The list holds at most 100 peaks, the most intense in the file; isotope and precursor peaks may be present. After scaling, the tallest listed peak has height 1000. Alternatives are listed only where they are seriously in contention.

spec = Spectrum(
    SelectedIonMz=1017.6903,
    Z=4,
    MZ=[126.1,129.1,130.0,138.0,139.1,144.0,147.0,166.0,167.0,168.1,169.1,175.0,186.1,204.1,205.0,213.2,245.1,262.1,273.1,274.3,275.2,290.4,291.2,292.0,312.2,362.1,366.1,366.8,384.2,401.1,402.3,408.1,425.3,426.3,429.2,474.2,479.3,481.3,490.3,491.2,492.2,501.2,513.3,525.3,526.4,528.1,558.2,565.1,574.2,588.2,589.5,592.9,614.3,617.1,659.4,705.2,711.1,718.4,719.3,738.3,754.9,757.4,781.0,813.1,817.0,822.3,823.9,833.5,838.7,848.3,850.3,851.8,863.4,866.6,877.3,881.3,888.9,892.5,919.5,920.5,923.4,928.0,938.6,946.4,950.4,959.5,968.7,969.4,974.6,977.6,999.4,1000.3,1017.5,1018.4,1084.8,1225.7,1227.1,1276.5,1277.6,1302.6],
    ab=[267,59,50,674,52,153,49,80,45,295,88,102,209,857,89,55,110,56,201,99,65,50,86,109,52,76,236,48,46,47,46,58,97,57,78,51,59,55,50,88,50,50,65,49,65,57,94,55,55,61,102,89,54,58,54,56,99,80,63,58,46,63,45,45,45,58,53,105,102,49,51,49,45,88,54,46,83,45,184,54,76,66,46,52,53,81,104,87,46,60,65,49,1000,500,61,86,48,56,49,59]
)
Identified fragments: none
First choice: unidentified
Measured neutral mass: 4066.732 Da

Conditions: The analysed material came from Mus musculus. Analysis was carried out on Orbitrap Fusion Lumos. Fragment masses are of low resolution, good to about 0.5 m/z.